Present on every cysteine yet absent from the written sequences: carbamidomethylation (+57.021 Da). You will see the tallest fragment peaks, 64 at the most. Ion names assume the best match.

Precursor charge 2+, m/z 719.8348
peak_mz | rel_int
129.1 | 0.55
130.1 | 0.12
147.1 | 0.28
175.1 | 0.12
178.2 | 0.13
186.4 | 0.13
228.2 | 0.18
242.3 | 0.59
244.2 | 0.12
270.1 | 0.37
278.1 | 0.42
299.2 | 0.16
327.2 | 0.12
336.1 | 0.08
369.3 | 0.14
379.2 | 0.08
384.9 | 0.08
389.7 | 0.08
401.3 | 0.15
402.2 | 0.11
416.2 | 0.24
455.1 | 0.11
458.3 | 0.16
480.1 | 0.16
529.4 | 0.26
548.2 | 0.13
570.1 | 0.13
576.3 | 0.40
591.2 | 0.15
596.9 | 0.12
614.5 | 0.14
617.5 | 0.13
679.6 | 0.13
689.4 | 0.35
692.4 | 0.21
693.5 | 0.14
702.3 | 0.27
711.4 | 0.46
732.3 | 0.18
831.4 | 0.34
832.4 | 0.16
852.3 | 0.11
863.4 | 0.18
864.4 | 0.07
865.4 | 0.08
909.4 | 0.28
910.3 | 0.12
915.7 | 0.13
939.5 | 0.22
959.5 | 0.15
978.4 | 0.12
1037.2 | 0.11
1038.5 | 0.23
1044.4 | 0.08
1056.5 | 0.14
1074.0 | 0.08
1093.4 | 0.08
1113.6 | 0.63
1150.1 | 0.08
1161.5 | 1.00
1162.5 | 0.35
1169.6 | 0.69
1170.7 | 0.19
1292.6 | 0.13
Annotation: y1 +K (147.1); y2 +M (278.1); y4 +SD (480.1); y8 (863.4); y9 +D (978.4); y10 +D (1093.4); b4 (576.3); b6 +GV (732.3); b7 +V (831.4); b7++ (416.2); b8 +Q (959.5); b10 +SD (1161.5); b11 +M (1292.6); y1-H2O (129.1); y5-NH3 (591.2); b7 isotope (832.4); y8 isotope (864.4); b10 isotope (1162.5)
Assignment: [+42.0106]-RFDDGVVQSDMK
Confidence: 60%

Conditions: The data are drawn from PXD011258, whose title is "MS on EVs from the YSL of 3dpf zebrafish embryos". Sample from Danio rerio. Experimental condition: material: extracellular vesicles. Enzyme used for proteolysis: trypsin. Acquisition: HCD on LTQ Orbitrap. Fragment tolerance: 0.5 m/z.